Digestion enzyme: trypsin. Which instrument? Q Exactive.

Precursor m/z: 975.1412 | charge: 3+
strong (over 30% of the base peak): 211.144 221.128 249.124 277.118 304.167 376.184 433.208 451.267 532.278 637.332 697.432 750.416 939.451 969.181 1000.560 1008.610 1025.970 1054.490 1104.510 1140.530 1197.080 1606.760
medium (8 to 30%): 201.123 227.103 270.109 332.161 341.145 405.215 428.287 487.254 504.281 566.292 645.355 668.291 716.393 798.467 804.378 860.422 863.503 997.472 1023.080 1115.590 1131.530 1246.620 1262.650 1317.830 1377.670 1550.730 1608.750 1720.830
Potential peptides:
#1 GVFEVLATGGDSALGGDDFDHLLADYIR (confident, 99%)
Chemical formula: C130H195N33O44; Monoisotopic mass: 2922.4036 Da; Precursor error: -0.6 ppm; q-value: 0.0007; Order taken from the database: G1-F3, T8-D11, S12-A13, G15-D17, Y26-R28
Explained peaks: 1104.51 y21 2+, 277.12 int. FE, 433.21 b4, 1606.76 y14, 451.27 y3, 637.33 y5, 532.28 b5, 304.17 b3, 750.42 y6, 939.45 y17 2+, 249.12 int. FE-CO, 1000.56 y8, 860.42 y15 2+, 1131.53 y22-NH3 2+, 645.36 b6, 863.50 y7, 405.22 a4, 1115.59 y9, 566.29 y4, 504.28 a5, 716.39 b7, 1262.65 y10, 1377.67 y11